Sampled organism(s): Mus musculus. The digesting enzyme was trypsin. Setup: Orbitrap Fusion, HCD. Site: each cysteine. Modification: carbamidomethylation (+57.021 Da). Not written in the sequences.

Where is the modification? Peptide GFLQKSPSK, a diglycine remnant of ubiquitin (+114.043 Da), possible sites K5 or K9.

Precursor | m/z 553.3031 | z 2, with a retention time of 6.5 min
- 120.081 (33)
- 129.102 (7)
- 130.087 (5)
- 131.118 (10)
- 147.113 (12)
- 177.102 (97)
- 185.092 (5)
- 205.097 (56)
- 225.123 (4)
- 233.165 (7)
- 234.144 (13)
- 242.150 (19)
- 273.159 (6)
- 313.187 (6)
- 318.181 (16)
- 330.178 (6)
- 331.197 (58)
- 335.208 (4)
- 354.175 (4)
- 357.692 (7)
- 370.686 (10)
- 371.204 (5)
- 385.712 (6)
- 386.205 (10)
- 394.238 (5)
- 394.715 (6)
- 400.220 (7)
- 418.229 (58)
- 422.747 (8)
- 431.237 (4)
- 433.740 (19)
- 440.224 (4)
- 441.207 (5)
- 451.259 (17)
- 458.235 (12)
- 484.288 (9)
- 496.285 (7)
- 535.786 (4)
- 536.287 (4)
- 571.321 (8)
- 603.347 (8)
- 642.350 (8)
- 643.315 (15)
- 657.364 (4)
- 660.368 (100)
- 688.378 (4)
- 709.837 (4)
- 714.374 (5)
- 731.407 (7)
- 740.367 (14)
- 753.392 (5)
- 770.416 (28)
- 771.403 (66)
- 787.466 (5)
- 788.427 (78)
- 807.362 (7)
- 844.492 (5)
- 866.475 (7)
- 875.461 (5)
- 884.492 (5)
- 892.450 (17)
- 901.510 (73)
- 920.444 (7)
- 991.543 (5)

The assignment to K5 agrees with y2 at 234.144, y3 at 331.197 and y4 at 418.229, while the assignment to K9 does not. Localized to K5: GFLQK[+114.0429]SPSK.

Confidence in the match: 99%
Identified fragments: 120.081 -> imm. F | 129.102 -> y1-H2O | 130.087 -> y1-NH3 | 147.113 -> y1 | 177.102 -> a2 | 185.092 -> int. SP | 205.097 -> b2 | 234.144 -> y2 | 242.150 -> int. LQ | 313.187 -> y3-H2O | 318.181 -> b3 | 330.178 -> int. K[+114.0429]S | 331.197 -> y3 | 371.204 -> int. QK[+114.0429] | 385.712 -> y6-H2O^2 | 386.205 -> y6-NH3^2 | 394.715 -> y6^2 | 400.220 -> y4-H2O | 418.229 -> y4 | 440.224 -> int. QK[+114.0429]S-H2O | 451.259 -> y7^2 | 458.235 -> int. QK[+114.0429]S | 484.288 -> int. LQK[+114.0429] | 571.321 -> int. LQK[+114.0429]S | 642.350 -> y5-H2O | 660.368 -> y5 | 688.378 -> b5 | 770.416 -> y6-H2O | 771.403 -> y6-NH3 | 788.427 -> y6 | 901.510 -> y7